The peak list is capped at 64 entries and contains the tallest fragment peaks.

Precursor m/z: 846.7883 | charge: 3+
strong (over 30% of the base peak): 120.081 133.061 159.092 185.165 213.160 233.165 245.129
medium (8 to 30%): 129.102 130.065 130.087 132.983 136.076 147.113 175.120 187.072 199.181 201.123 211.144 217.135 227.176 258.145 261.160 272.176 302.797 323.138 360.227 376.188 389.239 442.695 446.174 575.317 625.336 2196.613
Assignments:
immonium F: 120.08
y1-H2O: 129.10
y1-NH3: 130.09
y1: 147.11
immonium W: 159.09
a2: 185.17
int. IL-CO: 199.18
b2: 213.16
int. IL: 227.18
int. LF-CO: 233.17
y2-H2O: 258.15
int. LF: 261.16
b3: 360.23
int. FLD: 376.19
y3: 389.24
y4: 575.32
Best match: VLFLDEPTNHLDIETILWLEK, probability 90%
Monoisotopic mass: 2537.3417 Da | Precursor error: +0.5 ppm | Intensity explained: 65% | Protein match: ATP-binding protein Uup (uup, B4EVC7) | Residues: 177-197 | Residues whose order the peaks leave open: V1-L2, L4-L17, L19-E20

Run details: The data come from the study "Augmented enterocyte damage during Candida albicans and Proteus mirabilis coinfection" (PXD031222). The study's record names Candida albicans and Proteus mirabilis HI4320. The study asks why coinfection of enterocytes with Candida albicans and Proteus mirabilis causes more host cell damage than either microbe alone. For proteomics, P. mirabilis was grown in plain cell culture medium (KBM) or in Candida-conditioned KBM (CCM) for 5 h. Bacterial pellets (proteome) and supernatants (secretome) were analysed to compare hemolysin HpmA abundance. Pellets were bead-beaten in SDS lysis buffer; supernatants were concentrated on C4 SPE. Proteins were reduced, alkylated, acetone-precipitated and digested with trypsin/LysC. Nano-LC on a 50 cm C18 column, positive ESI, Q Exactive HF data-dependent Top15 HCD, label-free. Experimental condition: strain: HI4320; medium: KBM cell culture medium; treatment: none (unconditioned medium); time: 5 h. Proteolysis was carried out with trypsin. Data were collected on Q Exactive HF.